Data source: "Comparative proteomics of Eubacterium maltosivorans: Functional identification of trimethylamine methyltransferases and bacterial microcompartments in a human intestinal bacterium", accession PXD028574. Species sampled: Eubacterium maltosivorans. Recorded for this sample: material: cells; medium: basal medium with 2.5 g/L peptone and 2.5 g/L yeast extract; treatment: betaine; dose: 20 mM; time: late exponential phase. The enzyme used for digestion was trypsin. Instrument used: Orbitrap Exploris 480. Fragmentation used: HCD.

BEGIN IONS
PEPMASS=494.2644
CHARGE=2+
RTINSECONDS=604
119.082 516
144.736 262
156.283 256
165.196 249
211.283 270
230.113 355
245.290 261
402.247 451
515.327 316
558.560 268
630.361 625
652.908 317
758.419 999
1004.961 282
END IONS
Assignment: TQQDILNR
Estimated confidence: near certain
Error: -0.3 ppm
Explained intensity: 51%
Backbone bonds with an ion: 4 of 7
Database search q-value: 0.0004
Neutral mass: 986.514 Da
Order not fixed by the main ion series: T1-Q2, L6-R8
Ions assigned: y6 = 758.419, y5 = 630.361, y3 = 402.247, b2 = 230.113, y4 = 515.327